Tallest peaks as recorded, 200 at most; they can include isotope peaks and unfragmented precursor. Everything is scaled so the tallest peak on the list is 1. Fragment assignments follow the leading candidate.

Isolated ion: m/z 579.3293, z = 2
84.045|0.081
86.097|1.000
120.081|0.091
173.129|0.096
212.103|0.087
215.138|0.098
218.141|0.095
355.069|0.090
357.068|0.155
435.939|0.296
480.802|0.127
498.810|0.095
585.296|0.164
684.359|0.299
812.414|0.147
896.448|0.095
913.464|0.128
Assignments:
585.296 → b5
684.359 → b6
812.414 → b7
913.464 → b8
896.448 → b8-NH3
215.138 → internal TL
84.045 → immonium Q-NH3
86.097 → immonium L/I
Candidate: RVDDVVQTLL
Confidence in the match: moderate, 80%
Precursor neutral mass: 1156.644 Da

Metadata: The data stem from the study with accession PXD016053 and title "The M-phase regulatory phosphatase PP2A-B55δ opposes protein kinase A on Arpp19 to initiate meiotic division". The sample derives from Xenopus laevis. For digestion, trypsin was used. The instrument in this experiment was Q Exactive Plus.